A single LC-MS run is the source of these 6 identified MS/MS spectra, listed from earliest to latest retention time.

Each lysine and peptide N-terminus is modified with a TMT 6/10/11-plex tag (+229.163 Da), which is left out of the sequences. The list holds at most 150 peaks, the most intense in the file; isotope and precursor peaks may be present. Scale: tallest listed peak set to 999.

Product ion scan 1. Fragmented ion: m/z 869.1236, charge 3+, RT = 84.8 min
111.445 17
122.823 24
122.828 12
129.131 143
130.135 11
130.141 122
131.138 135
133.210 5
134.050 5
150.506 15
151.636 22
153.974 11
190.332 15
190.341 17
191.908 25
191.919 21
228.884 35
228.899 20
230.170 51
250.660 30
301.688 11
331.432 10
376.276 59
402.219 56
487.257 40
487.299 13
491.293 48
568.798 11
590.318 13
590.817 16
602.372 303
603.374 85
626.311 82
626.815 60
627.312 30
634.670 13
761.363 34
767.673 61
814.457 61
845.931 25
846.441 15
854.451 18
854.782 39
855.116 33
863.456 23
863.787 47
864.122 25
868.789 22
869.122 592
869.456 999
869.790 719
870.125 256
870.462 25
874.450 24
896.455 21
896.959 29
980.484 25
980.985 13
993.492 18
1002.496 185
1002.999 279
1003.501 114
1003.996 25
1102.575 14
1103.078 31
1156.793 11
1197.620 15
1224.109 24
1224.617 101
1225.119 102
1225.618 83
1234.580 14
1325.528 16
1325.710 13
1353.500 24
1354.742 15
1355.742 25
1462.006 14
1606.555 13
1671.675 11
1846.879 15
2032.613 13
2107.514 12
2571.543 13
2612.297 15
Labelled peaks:
y1 +K	376.28
y3 +PE	602.37
y3^2+	301.69
y5 +PD	814.46
y10	1354.74
y18^2+	1102.58
b2 +GD	402.22
b8	980.48
b9^2+ +R	568.80
b10^2+ +D	626.31
b14^2+	845.93
b15^2+ +T	896.46
b17^2+ +PD	1002.50
b10-NH3	1234.58
b17-H2O^2+	993.49
p-NH3^3+	863.46
p^3+	869.12
whole tag	230.17
reporter	129.13
reporter	130.14
reporter	130.14
reporter	131.14
y3 iso1	603.37
b10^2+ iso1	626.82
b10^2+ iso2	627.31
p-NH3^3+ iso1	863.79
p-NH3^3+ iso2	864.12
p^3+ iso1	869.46
p^3+ iso2	869.79
p^3+ iso3	870.13
b15^2+ iso1	896.96
b17^2+ iso1	1003.00
b17^2+ iso2	1003.50
b17^2+ iso3	1004.00
y18^2+ iso1	1103.08
Ranking:
#1 GDTVTGGYRDPLTQTPDPEK (prob. 0.90)

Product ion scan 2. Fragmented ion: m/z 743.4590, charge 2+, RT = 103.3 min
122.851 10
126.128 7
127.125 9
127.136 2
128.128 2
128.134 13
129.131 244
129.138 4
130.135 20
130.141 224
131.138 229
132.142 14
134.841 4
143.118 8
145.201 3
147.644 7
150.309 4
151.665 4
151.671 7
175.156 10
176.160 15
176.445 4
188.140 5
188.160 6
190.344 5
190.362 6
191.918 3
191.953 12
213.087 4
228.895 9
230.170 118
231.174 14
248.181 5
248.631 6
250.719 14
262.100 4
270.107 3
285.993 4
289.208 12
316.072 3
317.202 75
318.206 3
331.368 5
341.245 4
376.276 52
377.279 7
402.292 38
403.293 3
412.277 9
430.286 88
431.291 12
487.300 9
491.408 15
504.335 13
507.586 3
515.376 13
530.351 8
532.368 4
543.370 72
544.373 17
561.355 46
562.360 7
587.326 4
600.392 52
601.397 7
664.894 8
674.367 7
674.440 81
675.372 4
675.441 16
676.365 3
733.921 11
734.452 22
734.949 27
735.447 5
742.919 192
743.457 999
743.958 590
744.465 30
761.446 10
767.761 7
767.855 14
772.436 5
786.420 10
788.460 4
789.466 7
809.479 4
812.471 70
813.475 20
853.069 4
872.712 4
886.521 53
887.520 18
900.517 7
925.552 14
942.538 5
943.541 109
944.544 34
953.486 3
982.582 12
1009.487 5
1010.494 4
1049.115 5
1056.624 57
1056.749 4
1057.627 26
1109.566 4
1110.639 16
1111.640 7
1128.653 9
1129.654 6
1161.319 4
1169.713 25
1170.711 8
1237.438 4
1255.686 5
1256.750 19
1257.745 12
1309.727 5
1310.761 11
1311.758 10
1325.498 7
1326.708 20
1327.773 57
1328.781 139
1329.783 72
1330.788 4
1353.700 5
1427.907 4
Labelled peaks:
y1 +K	376.28
y2 +Q	504.34
y3 +G	561.36
y4 +L	674.44
y5 +D	789.47
y6 +P	886.52
y7 +G	943.54
y8 +L	1056.62
y9 +I	1169.71
b1 +S	317.20
b2 +I	430.29
b3 +L	543.37
b4 +G	600.39
b6 +PD	812.47
b7 +L	925.55
b8 +G	982.58
b9 +Q	1110.64
y5-NH3	772.44
b2-H2O	412.28
a1	289.21
a2	402.29
a3	515.38
p-H2O^2+	734.45
p-NH3^2+	734.95
p^2+	743.46
PD internal	213.09
GPD internal	270.11
whole tag	230.17
reporter	126.13
reporter	127.13
reporter	127.14
reporter	128.13
reporter	128.13
reporter	129.13
reporter	129.14
reporter	130.14
reporter	130.14
reporter	131.14
reporter iso1	132.14
whole tag iso1	231.17
b1 iso1	318.21
y1 iso1	377.28
a2 iso1	403.29
b2 iso1	431.29
b3 iso1	544.37
y3 iso1	562.36
b4 iso1	601.40
y4 iso1	675.44
p-NH3^2+ iso1	735.45
p^2+ iso1	743.96
p^2+ iso2	744.47
b6 iso1	813.48
y6 iso1	887.52
y7 iso1	944.54
y8 iso1	1057.63
b9 iso1	1111.64
y9 iso1	1170.71
Ranking:
#1 SILGPDLGQK (prob. 0.99)

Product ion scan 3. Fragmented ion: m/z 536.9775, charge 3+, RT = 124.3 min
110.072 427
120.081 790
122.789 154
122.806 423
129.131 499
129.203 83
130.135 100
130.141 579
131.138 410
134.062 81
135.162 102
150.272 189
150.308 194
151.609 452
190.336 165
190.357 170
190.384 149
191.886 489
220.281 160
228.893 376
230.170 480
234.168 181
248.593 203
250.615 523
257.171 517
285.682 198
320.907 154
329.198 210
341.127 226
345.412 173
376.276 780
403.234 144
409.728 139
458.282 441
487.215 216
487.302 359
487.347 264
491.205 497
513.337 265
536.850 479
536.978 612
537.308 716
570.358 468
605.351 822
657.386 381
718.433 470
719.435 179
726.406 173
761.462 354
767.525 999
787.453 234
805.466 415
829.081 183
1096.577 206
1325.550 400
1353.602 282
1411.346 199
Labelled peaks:
y1 +K	376.28
y2 +H	513.34
y2^2+	257.17
y3 +G	570.36
y3^2+	285.68
y4 +S	657.39
y4^2+	329.20
b2 +ID	458.28
b3 +F	605.35
b4 +L	718.43
b5 +S	805.47
b5-H2O	787.45
p^3+	536.98
imm. H	110.07
imm. F	120.08
whole tag	230.17
reporter	129.13
reporter	130.14
reporter	130.14
reporter	131.14
p^3+ iso1	537.31
b4 iso1	719.44
Ranking:
#1 IDFLSFSGHK (prob. 0.99)

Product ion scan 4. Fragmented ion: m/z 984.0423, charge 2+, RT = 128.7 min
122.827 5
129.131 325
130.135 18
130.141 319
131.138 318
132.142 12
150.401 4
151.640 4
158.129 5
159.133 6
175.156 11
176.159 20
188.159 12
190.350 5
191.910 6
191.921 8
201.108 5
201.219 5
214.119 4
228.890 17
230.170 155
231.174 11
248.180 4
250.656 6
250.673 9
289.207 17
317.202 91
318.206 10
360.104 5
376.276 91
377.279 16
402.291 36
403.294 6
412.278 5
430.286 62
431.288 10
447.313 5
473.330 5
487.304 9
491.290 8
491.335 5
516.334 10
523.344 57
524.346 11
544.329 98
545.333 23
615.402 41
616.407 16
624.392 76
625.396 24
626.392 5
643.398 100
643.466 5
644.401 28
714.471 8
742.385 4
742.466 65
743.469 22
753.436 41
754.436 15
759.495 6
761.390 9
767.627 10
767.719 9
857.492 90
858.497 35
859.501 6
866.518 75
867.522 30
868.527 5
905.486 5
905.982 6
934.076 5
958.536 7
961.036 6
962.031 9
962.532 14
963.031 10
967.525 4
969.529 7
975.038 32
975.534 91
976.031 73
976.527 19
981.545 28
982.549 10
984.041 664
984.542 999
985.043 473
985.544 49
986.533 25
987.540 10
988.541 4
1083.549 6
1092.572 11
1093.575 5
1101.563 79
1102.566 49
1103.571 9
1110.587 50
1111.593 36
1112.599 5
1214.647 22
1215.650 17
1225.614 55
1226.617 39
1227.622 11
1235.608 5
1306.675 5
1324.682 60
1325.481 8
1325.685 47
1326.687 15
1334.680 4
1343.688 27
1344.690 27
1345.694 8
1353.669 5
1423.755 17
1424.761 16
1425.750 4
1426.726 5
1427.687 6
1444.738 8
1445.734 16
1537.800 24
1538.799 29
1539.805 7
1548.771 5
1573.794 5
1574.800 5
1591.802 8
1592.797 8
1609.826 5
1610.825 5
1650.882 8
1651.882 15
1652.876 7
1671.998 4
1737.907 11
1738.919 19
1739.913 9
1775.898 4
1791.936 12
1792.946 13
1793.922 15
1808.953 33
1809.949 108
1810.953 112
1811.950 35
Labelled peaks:
y1 +K	376.28
y2 +F	523.34
y3 +T	624.39
y4 +E	753.44
y5 +I	866.52
y6 +D	981.55
y7 +E	1110.59
y8 +D	1225.61
y9 +V	1324.68
y10 +V	1423.76
y11 +N	1537.80
y12 +I	1650.88
b1 +S	317.20
b2 +I	430.29
b3 +N	544.33
b4 +V	643.40
b5 +V	742.47
b6 +D	857.49
b7 +E	986.53
b8 +D	1101.56
b9 +I	1214.65
b10 +E	1343.69
b11 +T	1444.74
b12 +F	1591.80
y7-H2O	1092.57
y9-H2O	1306.68
b2-H2O	412.28
b8-H2O	1083.55
b11-H2O	1426.73
b12-H2O	1573.79
a1	289.21
a2	402.29
a3	516.33
a4	615.40
a5	714.47
a7	958.54
p-H2O^2+	975.04
p-NH3^2+	975.53
p^2+	984.04
NV internal	214.12
DED internal	360.10
whole tag	230.17
reporter	129.13
reporter	130.14
reporter	130.14
reporter	131.14
reporter iso1	132.14
whole tag iso1	231.17
b1 iso1	318.21
y1 iso1	377.28
a2 iso1	403.29
b2 iso1	431.29
y2 iso1	524.35
b3 iso1	545.33
a4 iso1	616.41
y3 iso1	625.40
b4 iso1	644.40
b5 iso1	743.47
y4 iso1	754.44
b6 iso1	858.50
b6 iso2	859.50
y5 iso1	867.52
y5 iso2	868.53
p-NH3^2+ iso1	976.03
p-NH3^2+ iso2	976.53
y6 iso1	982.55
p^2+ iso1	984.54
p^2+ iso2	985.04
p^2+ iso3	985.54
b7 iso1	987.54
b7 iso2	988.54
y7-H2O iso1	1093.58
b8 iso1	1102.57
b8 iso2	1103.57
y7 iso1	1111.59
y7 iso2	1112.60
b9 iso1	1215.65
y8 iso1	1226.62
y8 iso2	1227.62
y9 iso1	1325.69
y9 iso2	1326.69
b10 iso1	1344.69
b10 iso2	1345.69
y10 iso1	1424.76
y11 iso1	1538.80
y11 iso2	1539.81
b12-H2O iso1	1574.80
b12 iso1	1592.80
y12 iso1	1651.88
y12 iso2	1652.88
Ranking:
#1 SINVVDEDIETFK (prob. 0.99)

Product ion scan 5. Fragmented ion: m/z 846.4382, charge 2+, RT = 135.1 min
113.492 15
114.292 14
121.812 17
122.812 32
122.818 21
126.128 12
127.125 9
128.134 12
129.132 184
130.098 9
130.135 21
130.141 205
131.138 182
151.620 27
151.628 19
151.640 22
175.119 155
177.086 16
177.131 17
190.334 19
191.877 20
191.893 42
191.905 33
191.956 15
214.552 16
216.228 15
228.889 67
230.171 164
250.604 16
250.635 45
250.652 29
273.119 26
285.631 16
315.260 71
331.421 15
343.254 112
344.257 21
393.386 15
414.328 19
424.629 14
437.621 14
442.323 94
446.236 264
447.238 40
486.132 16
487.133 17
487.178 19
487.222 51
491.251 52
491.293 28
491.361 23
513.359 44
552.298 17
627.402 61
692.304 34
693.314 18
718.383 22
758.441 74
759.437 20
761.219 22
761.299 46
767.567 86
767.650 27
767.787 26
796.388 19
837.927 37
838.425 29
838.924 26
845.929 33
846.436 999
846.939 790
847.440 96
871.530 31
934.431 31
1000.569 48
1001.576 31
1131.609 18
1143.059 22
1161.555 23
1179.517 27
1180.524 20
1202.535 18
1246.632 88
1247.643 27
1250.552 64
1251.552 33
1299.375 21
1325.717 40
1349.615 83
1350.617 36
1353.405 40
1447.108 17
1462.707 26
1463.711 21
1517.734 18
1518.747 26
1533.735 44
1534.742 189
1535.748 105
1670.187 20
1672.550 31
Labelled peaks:
y1 +R	175.12
y4 +GVD	446.24
y6 +MD	692.30
y8 +LE	934.43
y10 +NM	1179.52
y11 +A	1250.55
y12 +V	1349.62
b1 +L	343.25
b2 +V	442.32
b3 +A	513.36
b4 +N	627.40
b5 +M	758.44
b6 +L	871.53
b7 +E	1000.57
b8 +M	1131.61
b9 +D	1246.63
y2-NH3	273.12
a1	315.26
a2	414.33
p-NH3^2+	837.93
p^2+	846.44
whole tag	230.17
reporter	126.13
reporter	127.13
reporter	128.13
reporter	129.13
reporter	130.14
reporter	130.14
reporter	131.14
b1 iso1	344.26
y4 iso1	447.24
y6 iso1	693.31
p-NH3^2+ iso1	838.43
p-NH3^2+ iso2	838.92
p^2+ iso1	846.94
p^2+ iso2	847.44
b7 iso1	1001.58
y10 iso1	1180.52
b9 iso1	1247.64
y11 iso1	1251.55
y12 iso1	1350.62
Ranking:
#1 LVANMLEMDGVDR (prob. 0.99)

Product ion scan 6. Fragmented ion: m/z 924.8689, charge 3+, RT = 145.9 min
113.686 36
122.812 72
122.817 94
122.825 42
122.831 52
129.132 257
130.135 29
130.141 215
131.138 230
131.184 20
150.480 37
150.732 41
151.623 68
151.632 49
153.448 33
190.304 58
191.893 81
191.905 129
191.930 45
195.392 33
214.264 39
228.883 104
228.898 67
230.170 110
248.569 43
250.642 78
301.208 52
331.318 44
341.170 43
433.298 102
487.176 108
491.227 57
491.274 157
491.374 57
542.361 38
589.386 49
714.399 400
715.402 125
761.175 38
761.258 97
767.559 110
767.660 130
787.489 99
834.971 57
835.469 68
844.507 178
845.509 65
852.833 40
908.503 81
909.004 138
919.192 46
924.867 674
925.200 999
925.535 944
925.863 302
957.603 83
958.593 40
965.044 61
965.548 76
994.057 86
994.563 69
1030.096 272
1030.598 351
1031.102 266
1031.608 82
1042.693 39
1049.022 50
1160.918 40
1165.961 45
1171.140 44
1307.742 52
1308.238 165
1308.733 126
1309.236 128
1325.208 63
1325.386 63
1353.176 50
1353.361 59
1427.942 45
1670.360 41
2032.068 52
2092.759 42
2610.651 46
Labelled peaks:
y2 +GK	433.30
y4 +GV	589.39
y6 +PT	787.49
y7 +G	844.51
y8 +L	957.60
y18^2+	1030.10
b1 +A	301.21
b5	714.40
b14^2+	834.97
b15^2+ +F	908.50
b16^2+ +L	965.04
p-NH3^3+	919.19
p^3+	924.87
whole tag	230.17
reporter	129.13
reporter	130.14
reporter	130.14
reporter	131.14
b5 iso1	715.40
b14^2+ iso1	835.47
y7 iso1	845.51
b15^2+ iso1	909.00
p^3+ iso1	925.20
p^3+ iso2	925.54
p^3+ iso3	925.86
b16^2+ iso1	965.55
y18^2+ iso1	1030.60
y18^2+ iso2	1031.10
y18^2+ iso3	1031.61
Ranking:
#1 AGLQDPSRPLGSFLFLGPTGVGK (prob. 0.90)

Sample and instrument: Sample organism: Lacticaseibacillus rhamnosus. The study compares the proteomes of naturally secreted extracellular vesicles (EVs) and artificially generated cell-derived vesicles (CDVs) from a water kefir isolate of Lactobacillus rhamnosus. The vesicle types were also compared in antioxidant and anti-inflammatory cell assays. Six samples were TMT 6-plex labelled and pooled into one LC-MS/MS run. Recorded for this sample: strain: BS-Pro-8 (KCTC 15876BP); material: bacterial vesicles (extracellular vesicles and cell-derived vesicles, pooled); method: TMT 6-plex, nano-LC C18, Orbitrap Exploris 480; tmt channels: extracellular vesicles and cell-derived vesicles. The proteins were cleaved with trypsin. Note that fragmentation was by HCD.